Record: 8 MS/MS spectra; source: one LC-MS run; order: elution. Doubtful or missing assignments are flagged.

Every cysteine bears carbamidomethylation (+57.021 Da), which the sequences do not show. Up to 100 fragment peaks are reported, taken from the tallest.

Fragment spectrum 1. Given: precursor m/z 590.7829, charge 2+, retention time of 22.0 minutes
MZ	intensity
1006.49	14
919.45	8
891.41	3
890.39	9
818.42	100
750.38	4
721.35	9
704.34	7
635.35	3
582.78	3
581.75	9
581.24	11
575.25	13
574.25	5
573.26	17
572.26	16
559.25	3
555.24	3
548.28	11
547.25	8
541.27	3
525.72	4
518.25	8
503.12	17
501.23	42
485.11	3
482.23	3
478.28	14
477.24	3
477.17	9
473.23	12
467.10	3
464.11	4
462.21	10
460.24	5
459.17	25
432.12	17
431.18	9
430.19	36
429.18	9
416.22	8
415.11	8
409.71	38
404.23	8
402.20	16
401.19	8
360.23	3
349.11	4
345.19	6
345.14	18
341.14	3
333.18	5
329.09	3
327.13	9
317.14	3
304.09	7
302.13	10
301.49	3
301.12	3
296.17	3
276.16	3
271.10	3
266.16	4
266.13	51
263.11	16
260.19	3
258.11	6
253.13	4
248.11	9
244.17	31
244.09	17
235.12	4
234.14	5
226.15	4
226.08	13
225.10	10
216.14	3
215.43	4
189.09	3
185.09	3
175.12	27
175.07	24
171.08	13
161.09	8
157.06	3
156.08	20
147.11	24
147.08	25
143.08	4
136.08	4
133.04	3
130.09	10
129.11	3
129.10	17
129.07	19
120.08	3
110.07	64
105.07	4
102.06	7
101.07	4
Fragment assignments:
  147.11 y1
  244.17 y2
  478.28 y4
  818.42 y7
  409.71 y7++
  460.24 y8++
  1006.49 y9
  175.07 b2
  129.10 y1-H2O
  130.09 y1-NH3
  226.15 y2-H2O
  704.34 y6-NH3
  157.06 b2-H2O
  244.09 b3-H2O
  345.14 b4-H2O
  147.08 a2
  341.14 internal PEN
  575.25 internal PENPH
  102.06 immonium E
  110.07 immonium H
Call: SSSTPENPHPK
ID confidence: very strong
Formula: C49H77N15O19; Calculated monoisotopic mass: 1179.5520 Da; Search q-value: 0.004

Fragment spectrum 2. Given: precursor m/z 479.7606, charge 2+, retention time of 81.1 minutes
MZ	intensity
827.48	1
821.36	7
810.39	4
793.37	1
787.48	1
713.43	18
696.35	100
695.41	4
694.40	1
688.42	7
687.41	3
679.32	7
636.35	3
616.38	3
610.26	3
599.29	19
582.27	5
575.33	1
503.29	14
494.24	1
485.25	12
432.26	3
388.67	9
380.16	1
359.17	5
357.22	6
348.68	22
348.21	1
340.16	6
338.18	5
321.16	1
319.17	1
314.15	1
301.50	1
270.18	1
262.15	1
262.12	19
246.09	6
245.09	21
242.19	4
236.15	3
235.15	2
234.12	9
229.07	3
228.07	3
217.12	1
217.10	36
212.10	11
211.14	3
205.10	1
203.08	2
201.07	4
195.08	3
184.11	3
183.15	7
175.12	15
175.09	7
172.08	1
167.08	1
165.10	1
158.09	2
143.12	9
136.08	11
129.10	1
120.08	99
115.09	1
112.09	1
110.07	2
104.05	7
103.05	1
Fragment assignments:
  175.12 y1
  262.15 y2
  319.17 y3
  432.26 y4
  503.29 y5
  616.38 y6
  713.43 y7
  357.22 y7++
  827.48 y8
  246.09 b2
  158.09 y1-NH3
  229.07 b2-NH3
  104.05 immonium M
  112.09 immonium R-NH3
Call: MNPIALGSR
ID confidence: strong
Formula: C40H71N13O12S; Calculated monoisotopic mass: 957.5066 Da; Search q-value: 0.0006

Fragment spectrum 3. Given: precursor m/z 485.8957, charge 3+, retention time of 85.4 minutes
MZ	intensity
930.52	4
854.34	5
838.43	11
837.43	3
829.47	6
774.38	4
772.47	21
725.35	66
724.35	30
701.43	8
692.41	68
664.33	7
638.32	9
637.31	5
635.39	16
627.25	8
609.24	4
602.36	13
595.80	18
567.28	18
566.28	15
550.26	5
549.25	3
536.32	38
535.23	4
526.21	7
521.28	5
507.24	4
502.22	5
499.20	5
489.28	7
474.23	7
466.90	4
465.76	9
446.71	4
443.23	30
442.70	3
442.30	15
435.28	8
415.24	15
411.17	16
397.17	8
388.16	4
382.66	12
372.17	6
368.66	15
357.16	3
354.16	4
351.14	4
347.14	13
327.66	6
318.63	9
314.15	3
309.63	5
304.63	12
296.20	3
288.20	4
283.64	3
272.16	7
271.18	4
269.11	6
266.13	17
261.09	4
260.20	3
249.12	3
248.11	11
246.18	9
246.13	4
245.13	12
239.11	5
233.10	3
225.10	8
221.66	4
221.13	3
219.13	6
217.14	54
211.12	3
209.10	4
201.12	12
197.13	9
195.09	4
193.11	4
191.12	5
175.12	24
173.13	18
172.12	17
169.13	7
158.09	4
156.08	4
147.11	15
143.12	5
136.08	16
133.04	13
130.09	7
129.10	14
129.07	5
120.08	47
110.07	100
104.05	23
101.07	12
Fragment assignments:
  147.11 y1
  246.18 y2
  173.13 y3++
  442.30 y4
  221.66 y4++
  774.38 y7
  372.17 b3
  535.23 b4
  854.34 b7
  129.10 y1-H2O
  130.09 y1-NH3
  354.16 b3-H2O
  507.24 a4
  296.20 internal PVV
  357.16 internal CPV
  388.16 internal SHY
  110.07 immonium H
  120.08 immonium F
  133.04 immonium C(cam)
  136.08 immonium Y
Call: FSHYFGDCPVVK
ID confidence: very strong
Formula: C68H94N16O18S; Calculated monoisotopic mass: 1454.6653 Da; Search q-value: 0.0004; From protein: ATP-dependent RNA helicase DHX30 (DHX30, A0A1D5PIN7); Taxon: Gallus gallus

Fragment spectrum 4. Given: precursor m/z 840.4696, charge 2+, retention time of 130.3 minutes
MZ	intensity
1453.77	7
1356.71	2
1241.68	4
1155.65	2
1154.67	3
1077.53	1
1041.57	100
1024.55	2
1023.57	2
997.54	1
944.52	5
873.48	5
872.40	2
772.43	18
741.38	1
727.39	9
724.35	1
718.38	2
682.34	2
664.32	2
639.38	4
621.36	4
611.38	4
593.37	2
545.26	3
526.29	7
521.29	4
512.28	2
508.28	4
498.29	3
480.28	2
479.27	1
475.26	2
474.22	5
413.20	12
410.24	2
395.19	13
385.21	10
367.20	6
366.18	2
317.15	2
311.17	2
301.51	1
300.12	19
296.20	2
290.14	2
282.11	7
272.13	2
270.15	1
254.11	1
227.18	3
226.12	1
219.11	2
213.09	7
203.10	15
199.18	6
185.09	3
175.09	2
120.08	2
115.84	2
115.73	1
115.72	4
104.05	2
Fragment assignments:
  475.26 y4
  772.43 y7
  873.48 y8
  944.52 y9
  1041.57 y10
  521.29 y10++
  1154.67 y11
  1241.68 y12
  1356.71 y13
  1453.77 y14
  727.39 y14++
  227.18 b2
  526.29 b5
  639.38 b6
  1023.57 y10-H2O
  1024.55 y10-NH3
  512.28 y10-H2O++
  718.38 y14-H2O++
  508.28 b5-H2O
  621.36 b6-H2O
  199.18 a2
  498.29 a5
  611.38 a6
  185.09 internal PD-CO
  213.09 internal PD
  270.15 internal PAT
  282.11 internal PDS-H2O
  300.12 internal PDS
  367.20 internal PATP
  385.21 internal PTVS
  413.20 internal LPDS
Call: LLPDSLPATPTVSNVR
ID confidence: very strong
Formula: C74H126N20O24; Calculated monoisotopic mass: 1678.9254 Da; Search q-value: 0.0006; From protein: Structural maintenance of chromosomes flexible hinge domain-containing protein 1 (SMCHD1, A0A8V0X257); Taxon: Gallus gallus

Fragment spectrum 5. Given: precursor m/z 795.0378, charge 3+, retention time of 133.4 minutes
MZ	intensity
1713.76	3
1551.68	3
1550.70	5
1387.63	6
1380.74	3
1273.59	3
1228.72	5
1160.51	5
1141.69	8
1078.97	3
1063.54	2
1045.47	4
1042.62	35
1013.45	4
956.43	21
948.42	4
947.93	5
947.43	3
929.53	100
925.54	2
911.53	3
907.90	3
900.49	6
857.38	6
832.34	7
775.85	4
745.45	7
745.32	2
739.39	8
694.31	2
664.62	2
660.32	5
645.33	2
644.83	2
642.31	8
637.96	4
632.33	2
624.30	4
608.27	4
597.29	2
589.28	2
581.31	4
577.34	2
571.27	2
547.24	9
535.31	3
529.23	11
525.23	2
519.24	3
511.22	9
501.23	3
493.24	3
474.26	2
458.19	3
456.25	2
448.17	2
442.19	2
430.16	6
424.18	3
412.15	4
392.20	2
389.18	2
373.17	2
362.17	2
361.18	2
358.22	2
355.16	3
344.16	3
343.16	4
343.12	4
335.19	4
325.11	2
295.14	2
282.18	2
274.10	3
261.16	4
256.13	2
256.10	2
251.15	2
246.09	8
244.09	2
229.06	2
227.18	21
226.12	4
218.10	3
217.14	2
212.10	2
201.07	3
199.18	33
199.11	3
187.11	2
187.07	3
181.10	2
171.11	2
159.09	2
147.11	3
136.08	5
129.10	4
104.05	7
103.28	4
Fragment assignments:
  147.11 y1
  261.16 y2
  392.20 y3
  493.24 y4
  608.27 y5
  745.32 y6
  373.17 y6++
  1045.47 y9
  1160.51 y10
  1273.59 y11
  1387.63 y12
  694.31 y12++
  1550.70 y13
  775.85 y13++
  1713.76 y14
  857.38 y14++
  907.90 y15++
  956.43 y16++
  1013.45 y17++
  1078.97 y18++
  227.18 b2
  358.22 b3
  129.10 y1-H2O
  947.43 y16-H2O++
  947.93 y16-NH3++
  199.18 a2
  343.16 internal NLD
  344.16 internal PTY-H2O
  362.17 internal PTY
  525.23 internal PTYY
  104.05 immonium M
  136.08 immonium Y
Call: LIMNPTYYNLDNVSHDTMNK
ID confidence: very strong
Formula: C103H159N27O34S2; Calculated monoisotopic mass: 2382.0984 Da; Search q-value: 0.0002; From protein: Activating signal cointegrator 1 complex subunit 3 (ascc3, F1NTD6); Taxon: Gallus gallus

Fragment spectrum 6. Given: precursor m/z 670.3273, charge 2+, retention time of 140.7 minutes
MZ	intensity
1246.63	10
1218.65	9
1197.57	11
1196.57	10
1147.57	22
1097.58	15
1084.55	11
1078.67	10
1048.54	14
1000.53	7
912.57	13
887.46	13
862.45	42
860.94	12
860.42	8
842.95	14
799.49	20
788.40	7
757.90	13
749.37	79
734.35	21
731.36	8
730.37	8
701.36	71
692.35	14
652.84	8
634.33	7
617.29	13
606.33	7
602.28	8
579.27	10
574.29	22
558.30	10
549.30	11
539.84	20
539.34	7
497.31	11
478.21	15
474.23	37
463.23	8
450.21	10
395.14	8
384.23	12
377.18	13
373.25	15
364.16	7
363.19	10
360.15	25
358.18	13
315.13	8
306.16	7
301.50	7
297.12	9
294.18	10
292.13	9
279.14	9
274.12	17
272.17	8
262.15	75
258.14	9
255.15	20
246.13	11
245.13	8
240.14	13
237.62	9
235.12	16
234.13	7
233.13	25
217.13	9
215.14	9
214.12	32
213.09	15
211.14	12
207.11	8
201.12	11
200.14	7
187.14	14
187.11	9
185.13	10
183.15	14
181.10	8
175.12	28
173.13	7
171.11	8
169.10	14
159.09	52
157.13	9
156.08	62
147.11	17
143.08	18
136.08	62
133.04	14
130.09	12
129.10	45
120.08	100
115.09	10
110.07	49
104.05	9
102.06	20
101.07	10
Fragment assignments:
  147.11 y1
  363.19 y3
  579.27 y5
  692.35 y6
  749.37 y7
  1048.54 y9
  292.13 b3
  478.21 b4
  862.45 b8
  129.10 y1-H2O
  130.09 y1-NH3
  258.14 y2-H2O
  731.36 y7-H2O
  274.12 b3-H2O
  450.21 a4
  102.06 immonium E
  120.08 immonium F
  159.09 immonium W
Call: GSFWIGLTDSEK
ID confidence: very strong
Formula: C61H90N14O20; Calculated monoisotopic mass: 1338.6456 Da; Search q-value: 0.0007; From protein: Collectin-12 (COLEC12, Q2LK54); Taxon: Gallus gallus

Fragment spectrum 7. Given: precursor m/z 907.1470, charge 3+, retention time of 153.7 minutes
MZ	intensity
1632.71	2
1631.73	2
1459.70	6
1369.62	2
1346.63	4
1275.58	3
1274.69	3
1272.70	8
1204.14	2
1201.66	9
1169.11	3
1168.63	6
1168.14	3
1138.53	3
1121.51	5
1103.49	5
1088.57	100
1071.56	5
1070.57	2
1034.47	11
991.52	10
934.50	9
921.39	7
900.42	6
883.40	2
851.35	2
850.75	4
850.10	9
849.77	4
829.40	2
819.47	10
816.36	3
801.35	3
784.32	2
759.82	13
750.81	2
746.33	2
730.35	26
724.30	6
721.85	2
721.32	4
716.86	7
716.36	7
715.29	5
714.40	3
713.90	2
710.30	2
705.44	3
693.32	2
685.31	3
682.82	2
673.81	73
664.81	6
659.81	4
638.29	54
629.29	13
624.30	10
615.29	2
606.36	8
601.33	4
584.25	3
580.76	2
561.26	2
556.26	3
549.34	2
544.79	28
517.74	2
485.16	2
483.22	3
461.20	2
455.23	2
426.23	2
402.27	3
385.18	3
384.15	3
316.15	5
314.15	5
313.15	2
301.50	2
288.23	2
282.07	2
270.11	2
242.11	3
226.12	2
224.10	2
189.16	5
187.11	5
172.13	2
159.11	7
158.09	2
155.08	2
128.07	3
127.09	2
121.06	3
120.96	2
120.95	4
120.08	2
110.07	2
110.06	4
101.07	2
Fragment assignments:
  1088.57 y11
  544.79 y11++
  1201.66 y12
  601.33 y12++
  1168.14 y23++
  314.15 b3
  1070.57 y11-H2O
  1071.56 y11-NH3
  101.07 immonium Q
  110.07 immonium H
Call: NAQAPLALTESHLATLAASSQSPEAIK
ID confidence: weak

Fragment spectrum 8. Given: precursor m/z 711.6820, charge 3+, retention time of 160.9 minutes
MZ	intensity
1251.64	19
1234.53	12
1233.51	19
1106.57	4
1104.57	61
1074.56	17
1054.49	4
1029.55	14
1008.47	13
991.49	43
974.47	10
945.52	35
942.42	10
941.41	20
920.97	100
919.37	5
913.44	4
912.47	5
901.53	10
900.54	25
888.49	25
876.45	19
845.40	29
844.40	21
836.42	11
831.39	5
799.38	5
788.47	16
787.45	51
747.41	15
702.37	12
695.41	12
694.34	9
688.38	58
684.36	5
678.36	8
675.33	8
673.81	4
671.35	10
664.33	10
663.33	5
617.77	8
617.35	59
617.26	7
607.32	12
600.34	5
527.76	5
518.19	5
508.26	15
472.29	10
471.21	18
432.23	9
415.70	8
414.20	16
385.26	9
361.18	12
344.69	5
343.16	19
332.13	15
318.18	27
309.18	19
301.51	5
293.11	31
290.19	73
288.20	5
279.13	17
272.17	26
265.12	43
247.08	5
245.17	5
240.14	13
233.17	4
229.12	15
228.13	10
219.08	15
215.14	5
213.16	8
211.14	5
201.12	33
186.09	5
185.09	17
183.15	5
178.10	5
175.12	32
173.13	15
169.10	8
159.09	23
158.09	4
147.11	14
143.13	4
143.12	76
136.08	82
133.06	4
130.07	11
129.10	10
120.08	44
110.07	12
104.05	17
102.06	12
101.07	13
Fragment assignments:
  175.12 y1
  617.35 y5
  309.18 y5++
  688.38 y6
  344.69 y6++
  787.45 y7
  900.54 y8
  920.97 y15++
  293.11 b2
  919.37 b7
  1233.51 b9
  617.26 b9++
  673.81 b10++
  158.09 y1-NH3
  671.35 y6-NH3
  912.47 y15-NH3++
  265.12 a2
  101.07 immonium Q
  102.06 immonium E
  104.05 immonium M
  136.08 immonium Y
  159.09 immonium W
  617.77 b9++ iso1
Call: YEPERDEWQLVAPMLTR
ID confidence: strong
Formula: C95H145N25O29S; Calculated monoisotopic mass: 2132.0361 Da; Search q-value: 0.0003; From protein: Kelch-like ECH-associated protein 1 (KEAP1, A0A160HUW4); Taxon: Gallus gallus

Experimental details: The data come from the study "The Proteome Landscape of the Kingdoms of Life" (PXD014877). Automated in-StageTip (PreOmics iST) lysis, reduction and alkylation at 95 °C, trypsin/LysC digestion; eukaryotic peptides fractionated into 8 high-pH reversed-phase fractions; nanoLC on uPAC micropillar columns, label-free DDA on Q Exactive HF-X. Conditions of this sample: organism: Gallus gallus; fraction: high-pH fraction 7. Peptides were produced with trypsin as the protease. Which fragmentation method? HCD.